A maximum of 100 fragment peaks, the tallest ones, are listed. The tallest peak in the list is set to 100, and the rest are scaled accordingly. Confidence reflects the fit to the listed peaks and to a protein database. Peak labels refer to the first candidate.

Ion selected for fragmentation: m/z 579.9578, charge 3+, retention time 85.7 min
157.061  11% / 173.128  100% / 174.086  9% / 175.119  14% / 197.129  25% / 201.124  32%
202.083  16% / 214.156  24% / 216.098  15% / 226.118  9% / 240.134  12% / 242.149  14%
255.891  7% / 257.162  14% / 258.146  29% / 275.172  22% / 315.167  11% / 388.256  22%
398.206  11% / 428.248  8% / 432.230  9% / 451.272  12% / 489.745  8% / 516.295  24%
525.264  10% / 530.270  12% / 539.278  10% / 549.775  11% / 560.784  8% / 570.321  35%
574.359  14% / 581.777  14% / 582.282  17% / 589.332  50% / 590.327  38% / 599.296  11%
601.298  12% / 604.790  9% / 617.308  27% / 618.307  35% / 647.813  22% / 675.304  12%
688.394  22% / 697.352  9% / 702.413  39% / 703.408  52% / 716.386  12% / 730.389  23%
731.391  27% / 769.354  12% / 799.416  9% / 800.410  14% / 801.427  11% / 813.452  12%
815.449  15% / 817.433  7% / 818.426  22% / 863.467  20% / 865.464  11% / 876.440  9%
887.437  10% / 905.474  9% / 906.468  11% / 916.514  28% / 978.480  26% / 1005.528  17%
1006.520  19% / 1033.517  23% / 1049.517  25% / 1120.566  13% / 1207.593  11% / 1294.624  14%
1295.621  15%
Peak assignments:
y1 175.119
y3 451.272
y5 716.386
y6 863.467
y6(2+) 432.230
y7 978.480
y7(2+) 489.745
y8 1049.517
y8(2+) 525.264
y9 1120.566
y9(2+) 560.784
y10 1207.593
y11 1294.624
y11(2+) 647.813
y12(2+) 697.352
b2 201.124
b3 258.146
b7 618.307
b3-H2O 240.134
a2 173.128
y11 M+1 1295.621
Peptide: SLGSVSSAADFHQYLR
Confidence in the match: 0.99
Lower-ranked matches: nothing close
Modified residues: none | Chemical formula: C76H116N22O25 | Monoisotopic mass: 1736.8482 Da | Mass error: +1.9 ppm | Bond coverage: 12 of 15 | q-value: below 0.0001 | Source protein: cGMP-inhibited 3',5'-cyclic phosphodiesterase 3B (Pde3b, Q61409) | Protein positions: 533-548 | Organism: Mus musculus | Measured neutral mass: 1736.852 Da

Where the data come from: The origin of the sample is Mus musculus. Protease: trypsin. MS/MS on Orbitrap Exploris 480, fragmentation by HCD.